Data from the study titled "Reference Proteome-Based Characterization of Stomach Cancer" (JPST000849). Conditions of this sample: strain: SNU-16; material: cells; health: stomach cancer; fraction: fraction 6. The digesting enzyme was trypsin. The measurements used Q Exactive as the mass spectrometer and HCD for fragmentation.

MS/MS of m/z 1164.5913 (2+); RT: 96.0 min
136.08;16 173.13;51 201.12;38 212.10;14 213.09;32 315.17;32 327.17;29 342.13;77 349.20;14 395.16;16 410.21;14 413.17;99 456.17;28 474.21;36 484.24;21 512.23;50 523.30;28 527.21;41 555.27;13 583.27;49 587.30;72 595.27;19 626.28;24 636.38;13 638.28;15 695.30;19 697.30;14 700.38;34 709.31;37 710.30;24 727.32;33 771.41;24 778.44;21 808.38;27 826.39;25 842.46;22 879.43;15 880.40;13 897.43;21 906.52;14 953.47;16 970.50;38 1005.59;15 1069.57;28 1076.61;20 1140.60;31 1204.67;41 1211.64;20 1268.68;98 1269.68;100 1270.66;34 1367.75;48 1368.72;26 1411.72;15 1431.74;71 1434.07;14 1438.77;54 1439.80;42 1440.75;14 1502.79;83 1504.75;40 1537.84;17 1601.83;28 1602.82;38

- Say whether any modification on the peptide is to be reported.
  Yes, the peptide has oxidation on M20 and a heavy SILAC label on K23.

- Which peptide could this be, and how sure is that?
  SINPDEAVAYGAAVQAAILM(+15.99)GDK(+8.01) - very high

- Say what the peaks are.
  {"327.17": "y3", "474.21": "y4", "587.30": "y5", "700.38": "y6", "771.41": "y7", "842.46": "y8", "970.50": "y9", "1069.57": "y10", "1140.60": "y11", "1211.64": "y12", "1268.68": "y13", "1431.74": "y14", "1502.79": "y15", "1601.83": "y16", "201.12": "b2", "315.17": "b3", "727.32": "b7", "826.39": "b8", "897.43": "b9", "410.21": "y4-CH4SO", "523.30": "y5-CH4SO", "636.38": "y6-CH4SO", "906.52": "y9-CH4SO", "953.47": "y9-NH3", "1076.61": "y11-CH4SO", "1204.67": "y13-CH4SO", "1438.77": "y15-CH4SO", "1537.84": "y16-CH4SO", "638.28": "b6-H2O", "709.31": "b7-H2O", "710.30": "b7-NH3", "808.38": "b8-H2O", "879.43": "b9-H2O", "880.40": "b9-NH3", "173.13": "a2", "212.10": "NP internal", "213.09": "PD internal", "342.13": "PDE internal", "413.17": "PDEA internal", "456.17": "NPDE internal", "512.23": "PDEAV internal", "583.27": "PDEAVA internal", "136.08": "immonium Y", "1269.68": "y13 isotope", "1602.82": "y16 isotope"}

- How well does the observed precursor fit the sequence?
  The m/z should be 1164.5852 in theory, so the error is +5.2 ppm.

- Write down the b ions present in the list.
  b2, b3, b7, b8 and b9.

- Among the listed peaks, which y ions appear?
  y3, y4, y5, y6, y7, y8, y9, y10, y11, y12, y13, y14, y15 and y16.